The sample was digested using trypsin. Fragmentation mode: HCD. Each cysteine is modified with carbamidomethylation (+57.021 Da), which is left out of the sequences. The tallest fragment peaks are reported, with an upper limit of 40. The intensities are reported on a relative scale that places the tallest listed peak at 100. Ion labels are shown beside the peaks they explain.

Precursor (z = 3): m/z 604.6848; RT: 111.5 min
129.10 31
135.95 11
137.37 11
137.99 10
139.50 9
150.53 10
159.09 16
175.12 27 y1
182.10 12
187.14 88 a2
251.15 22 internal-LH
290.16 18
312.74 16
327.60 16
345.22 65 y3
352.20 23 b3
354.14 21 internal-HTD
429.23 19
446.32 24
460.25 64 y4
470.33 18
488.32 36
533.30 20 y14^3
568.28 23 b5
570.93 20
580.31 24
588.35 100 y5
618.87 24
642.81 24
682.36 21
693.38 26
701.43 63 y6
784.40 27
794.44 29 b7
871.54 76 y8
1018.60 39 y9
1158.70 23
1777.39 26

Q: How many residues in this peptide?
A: 16 residues.

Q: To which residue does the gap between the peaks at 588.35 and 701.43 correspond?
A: Taking the difference yields 113.08, in agreement with leucine or isoleucine (L/I), residue mass 113.08.

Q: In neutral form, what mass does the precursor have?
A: Using (m/z − 1.00728) × 3, the mass is 1811.033 Da.

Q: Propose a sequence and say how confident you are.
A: {"TLHTDILFGLIKDVAR": "firm, 99%"}